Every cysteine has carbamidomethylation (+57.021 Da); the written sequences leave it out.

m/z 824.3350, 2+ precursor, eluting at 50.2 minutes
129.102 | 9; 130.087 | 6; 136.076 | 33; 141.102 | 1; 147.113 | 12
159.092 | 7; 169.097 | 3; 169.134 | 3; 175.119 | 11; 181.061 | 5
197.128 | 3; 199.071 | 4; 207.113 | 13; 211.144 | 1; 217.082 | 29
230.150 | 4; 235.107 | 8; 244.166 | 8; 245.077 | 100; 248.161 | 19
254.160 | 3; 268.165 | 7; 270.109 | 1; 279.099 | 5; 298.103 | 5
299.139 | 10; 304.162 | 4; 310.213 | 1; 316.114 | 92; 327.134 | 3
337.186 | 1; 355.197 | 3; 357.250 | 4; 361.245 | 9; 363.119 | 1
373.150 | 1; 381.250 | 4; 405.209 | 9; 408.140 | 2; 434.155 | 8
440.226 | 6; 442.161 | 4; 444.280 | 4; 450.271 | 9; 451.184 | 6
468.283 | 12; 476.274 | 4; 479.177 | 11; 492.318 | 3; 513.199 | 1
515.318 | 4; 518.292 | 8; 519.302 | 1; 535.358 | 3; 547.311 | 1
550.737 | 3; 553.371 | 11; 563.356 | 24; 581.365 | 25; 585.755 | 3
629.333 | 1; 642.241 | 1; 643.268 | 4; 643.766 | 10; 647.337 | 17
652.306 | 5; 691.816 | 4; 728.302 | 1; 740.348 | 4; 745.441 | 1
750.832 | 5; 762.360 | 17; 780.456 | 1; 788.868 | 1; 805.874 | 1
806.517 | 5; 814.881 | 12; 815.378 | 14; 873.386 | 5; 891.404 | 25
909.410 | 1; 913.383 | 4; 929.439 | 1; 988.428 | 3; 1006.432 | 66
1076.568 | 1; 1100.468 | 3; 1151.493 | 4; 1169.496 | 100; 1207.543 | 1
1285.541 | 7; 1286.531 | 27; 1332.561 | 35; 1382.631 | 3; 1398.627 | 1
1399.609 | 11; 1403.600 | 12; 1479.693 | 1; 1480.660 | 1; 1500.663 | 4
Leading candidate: DEAYYDEDELTER
Confidence: 99%
Close rivals: none found
Molecular formula: C69H98N16O31; Theoretical neutral mass: 1646.6584 Da; Explained intensity: 62%; Bonds covered: 11 of 12; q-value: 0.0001; From protein: Methionine--tRNA ligase (metG, A0ABX6ENX3); Location: 125-137; Order taken from the database: D1-E2
Labelled peaks: y1 +R = 175.119, y2 +E = 304.162, y3 +T = 405.209, y4 +L = 518.292, y5 +E = 647.337, y6 +D = 762.360, y7 +E = 891.404, y8 +D = 1006.432, y9 +Y = 1169.496, y10 +Y = 1332.561, y11 +A = 1403.600, b2 +DE = 245.077, b3 +A = 316.114, b4 +Y = 479.177, b5 +Y = 642.241, y8-18 = 988.428, y9-18 = 1151.493, b3-18 = 298.103, a2 = 217.082, a4 = 451.184, AY-28 internal = 207.113, AY internal = 235.107, YD internal = 279.099, YY-28 internal = 299.139, YY internal = 327.134, YDE internal = 408.140, YYD internal = 442.161, AYYD internal = 513.199, imm. Y = 136.076

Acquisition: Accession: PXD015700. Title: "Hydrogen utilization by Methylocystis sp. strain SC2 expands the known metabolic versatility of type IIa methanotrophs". Derived from Methylocystis hydrogenophila. The proteins had been digested by trypsin. Acquisition instrument: Q Exactive.